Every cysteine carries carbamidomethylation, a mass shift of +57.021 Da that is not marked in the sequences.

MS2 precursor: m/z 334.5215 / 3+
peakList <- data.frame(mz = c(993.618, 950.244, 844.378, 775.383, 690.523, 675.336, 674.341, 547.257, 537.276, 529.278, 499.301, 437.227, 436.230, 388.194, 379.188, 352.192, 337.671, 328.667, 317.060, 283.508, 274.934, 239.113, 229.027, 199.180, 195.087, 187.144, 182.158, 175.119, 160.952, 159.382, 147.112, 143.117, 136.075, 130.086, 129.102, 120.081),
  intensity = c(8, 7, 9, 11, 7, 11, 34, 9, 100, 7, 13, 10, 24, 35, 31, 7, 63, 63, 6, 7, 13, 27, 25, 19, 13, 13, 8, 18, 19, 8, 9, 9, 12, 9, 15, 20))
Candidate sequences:
1. LLTHTFNR	99%
Molecular formula: C45H72N14O12 | Mass error: -2.7 ppm | Matched intensity: 64% | Measured neutral mass: 1000.543 Da | Residues the ladder does not order: F6-N7
Peaks accounted for: y1 at 175.119; y3 at 436.230; y4 at 537.276; y5 at 674.341; y5(2+) at 337.671; y6 at 775.383; y6(2+) at 388.194; y5-H2O(2+) at 328.667; y6-H2O(2+) at 379.188; a2 at 199.180; internal TH at 239.113; immonium F at 120.081

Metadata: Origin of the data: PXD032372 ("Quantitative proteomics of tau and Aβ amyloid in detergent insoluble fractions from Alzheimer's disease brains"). Organism: Homo sapiens. Protease: trypsin. Instrument and fragmentation method: Orbitrap Eclipse, HCD.